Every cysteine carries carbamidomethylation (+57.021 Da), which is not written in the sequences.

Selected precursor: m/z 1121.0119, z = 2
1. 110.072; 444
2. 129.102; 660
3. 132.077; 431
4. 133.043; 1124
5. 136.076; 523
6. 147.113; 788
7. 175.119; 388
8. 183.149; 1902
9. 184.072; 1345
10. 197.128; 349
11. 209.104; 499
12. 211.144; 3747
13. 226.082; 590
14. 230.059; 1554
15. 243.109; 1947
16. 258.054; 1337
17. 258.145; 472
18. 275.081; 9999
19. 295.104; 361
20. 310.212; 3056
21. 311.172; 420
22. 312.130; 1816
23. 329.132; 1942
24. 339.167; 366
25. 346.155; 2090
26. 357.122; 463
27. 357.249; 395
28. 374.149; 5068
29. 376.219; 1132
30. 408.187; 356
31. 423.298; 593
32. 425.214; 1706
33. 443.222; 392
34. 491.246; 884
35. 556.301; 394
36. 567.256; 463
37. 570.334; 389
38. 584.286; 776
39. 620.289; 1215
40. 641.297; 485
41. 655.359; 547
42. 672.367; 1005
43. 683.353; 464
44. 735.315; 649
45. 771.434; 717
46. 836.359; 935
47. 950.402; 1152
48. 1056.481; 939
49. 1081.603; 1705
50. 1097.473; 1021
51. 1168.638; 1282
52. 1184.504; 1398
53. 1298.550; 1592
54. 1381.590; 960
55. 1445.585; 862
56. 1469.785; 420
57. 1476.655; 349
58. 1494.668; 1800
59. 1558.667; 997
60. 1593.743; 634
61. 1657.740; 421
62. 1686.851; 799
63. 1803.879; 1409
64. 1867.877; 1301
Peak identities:
* 129.10 = y1-H2O
* 133.04 = a1
* 147.11 = y1
* 183.15 = PL-CO internal
* 197.13 = VP internal
* 211.14 = PL internal
* 258.05 = b2-NH3
* 258.15 = y2-NH3
* 275.08 = b2
* 310.21 = VPL internal
* 311.17 = NVP internal
* 346.16 = a3
* 357.12 = b3-NH3
* 374.15 = b3
* 376.22 = y3
* 423.30 = PLVL internal
* 491.25 = y4
* 567.26 = b5-NH3
* 570.33 = PLVLM(ox) internal
* 584.29 = b5
* 620.29 = y5
* 655.36 = a6
* 683.35 = b6
* 735.32 = y6
* 836.36 = y7
* 950.40 = y8
* 1097.47 = y9
* 1184.50 = y10
* 1298.55 = y11
* 1381.59 = y12-CH4SO
* 1445.59 = y12
* 1494.67 = y13-CH4SO
* 1558.67 = y13
* 1593.74 = y14-CH4SO
* 1657.74 = y14
* 1803.88 = y16-CH4SO
* 1867.88 = y16
Candidates:
1. CNVPLVLM(ox)NSFNTDEDTQK (99%)
Error: +0.1 ppm
Matched intensity: 70%
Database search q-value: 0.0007
Source protein: UTP--glucose-1-phosphate uridylyltransferase (LOC118277941, A0A9R0DH86)
Position in protein: 167-185
Measured neutral mass: 2240.009 Da
Order not shown by the fragments: C1-N2, P4-L5, T17-Q18

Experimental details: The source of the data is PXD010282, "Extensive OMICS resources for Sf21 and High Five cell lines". Species listed for the study: Spodoptera frugiperda and Trichoplusia ni. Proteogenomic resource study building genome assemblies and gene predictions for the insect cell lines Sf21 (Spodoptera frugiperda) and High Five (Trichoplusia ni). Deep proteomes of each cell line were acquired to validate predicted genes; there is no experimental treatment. Proteins were cut into peptides with trypsin. Processing: isotope clusters collapsed and converted to charge 1; other peaks left as measured.